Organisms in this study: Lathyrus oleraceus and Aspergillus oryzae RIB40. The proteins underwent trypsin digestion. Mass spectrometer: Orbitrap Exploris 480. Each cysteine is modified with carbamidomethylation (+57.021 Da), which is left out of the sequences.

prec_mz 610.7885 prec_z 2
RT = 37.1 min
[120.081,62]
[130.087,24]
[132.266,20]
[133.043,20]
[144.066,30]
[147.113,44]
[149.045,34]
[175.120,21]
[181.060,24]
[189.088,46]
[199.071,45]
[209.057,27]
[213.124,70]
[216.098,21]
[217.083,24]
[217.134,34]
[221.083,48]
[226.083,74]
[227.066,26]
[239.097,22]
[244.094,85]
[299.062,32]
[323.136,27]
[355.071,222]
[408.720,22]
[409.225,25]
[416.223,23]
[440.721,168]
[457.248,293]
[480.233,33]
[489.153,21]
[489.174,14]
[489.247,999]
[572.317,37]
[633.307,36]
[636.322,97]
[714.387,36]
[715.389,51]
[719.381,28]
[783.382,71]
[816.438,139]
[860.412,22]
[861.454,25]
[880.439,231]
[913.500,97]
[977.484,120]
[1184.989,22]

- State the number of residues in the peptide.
  Number of residues: 11.

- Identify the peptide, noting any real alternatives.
  #1 ENPPFGVM[Oxidation]SAR - secure, 99%

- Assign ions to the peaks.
  y9++: 489.25
y9-CH4SO++: 457.25
y8: 880.44
y8++: 440.72
y8-CH4SO: 816.44
y9: 977.48
y6: 636.32
b2: 244.09
b2-H2O: 226.08
y7: 783.38
imm. F: 120.08
y6-CH4SO: 572.32
y7-CH4SO: 719.38
b3-H2O: 323.14
b2-NH3: 227.07
y4-CH4SO: 416.22
y8-CH4SO++: 408.72
a2: 216.10
y1: 175.12

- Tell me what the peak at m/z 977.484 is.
  The peak at m/z 977.484 is the ion y9, which here means the last 9 residues (PPFGVMSAR), charge 1+.

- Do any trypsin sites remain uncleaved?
  None present.

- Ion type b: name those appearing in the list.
  b2.

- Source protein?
  DNA, SC005 (AO090005000897, Q2URB2, Aspergillus oryzae), residues 23 to 33.